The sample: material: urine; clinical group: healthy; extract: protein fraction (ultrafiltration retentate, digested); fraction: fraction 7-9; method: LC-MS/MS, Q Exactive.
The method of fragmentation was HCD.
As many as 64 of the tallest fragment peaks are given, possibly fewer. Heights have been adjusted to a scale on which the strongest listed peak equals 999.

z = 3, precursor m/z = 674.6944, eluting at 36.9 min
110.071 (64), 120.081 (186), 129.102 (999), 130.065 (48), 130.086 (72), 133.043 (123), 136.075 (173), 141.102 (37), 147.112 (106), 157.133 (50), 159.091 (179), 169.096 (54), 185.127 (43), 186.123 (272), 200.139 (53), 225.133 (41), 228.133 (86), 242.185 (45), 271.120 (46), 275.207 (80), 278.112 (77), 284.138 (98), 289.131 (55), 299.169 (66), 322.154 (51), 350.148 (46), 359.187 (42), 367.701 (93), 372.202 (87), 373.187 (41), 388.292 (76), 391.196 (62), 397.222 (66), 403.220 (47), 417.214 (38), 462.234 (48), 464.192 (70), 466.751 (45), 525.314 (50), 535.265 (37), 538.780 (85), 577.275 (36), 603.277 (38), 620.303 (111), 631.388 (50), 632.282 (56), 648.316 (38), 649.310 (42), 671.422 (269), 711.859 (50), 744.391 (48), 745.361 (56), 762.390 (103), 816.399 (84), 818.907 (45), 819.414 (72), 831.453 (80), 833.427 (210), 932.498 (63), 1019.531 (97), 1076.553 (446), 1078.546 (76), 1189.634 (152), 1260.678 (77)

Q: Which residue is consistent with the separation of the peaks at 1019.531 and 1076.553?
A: Gap of 57.022 observed, consistent with residue mass 57.021 for glycine (G).

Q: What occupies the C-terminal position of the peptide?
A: Residue: lysine (K).

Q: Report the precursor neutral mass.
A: Neutral mass = 3 × (m/z − 1.00728) = 2021.061 Da.

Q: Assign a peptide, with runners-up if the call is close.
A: GKWYNLAIGSTC[Carbamidomethyl]PWLKK, very high, 99%

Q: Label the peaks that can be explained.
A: y1-H2O = 129.102; y1-NH3 = 130.086; imm. C(cam) = 133.043; imm. Y = 136.075; y1 = 147.112; internal-LA-CO = 157.133; imm. W = 159.091; b2-NH3 = 169.096; internal-LA = 185.127; b2 = 186.123; internal-NL-CO = 200.139; internal-NL = 228.133; internal-LK = 242.185; y2 = 275.207; internal-YN = 278.112; internal-PW = 284.138; internal-NLA = 299.169; internal-WY-CO = 322.154; internal-WY = 350.148; b3 = 372.202; b6-NH3^2+ = 373.187; y3 = 388.292; internal-YNL = 391.196; internal-PWL = 397.222; b7^2+ = 417.214; internal-YNLA = 462.234; internal-WYN = 464.192; y7^2+ = 466.751; internal-PWLK = 525.314; b4 = 535.265; y9^2+ = 538.780; internal-WYNL = 577.275; b5-NH3 = 632.282; b5 = 649.310; y5 = 671.422; b6-NH3 = 745.361; b6 = 762.390; b7-NH3 = 816.399; y6 = 831.453; b7 = 833.427; y7 = 932.498; y8 = 1019.531; y9 = 1076.553; y10 = 1189.634; y11 = 1260.678

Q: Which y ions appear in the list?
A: y1, y2, y3, y5, y6, y7, y8, y9, y10 and y11.

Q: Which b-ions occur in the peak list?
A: b2, b3, b4, b5, b6 and b7.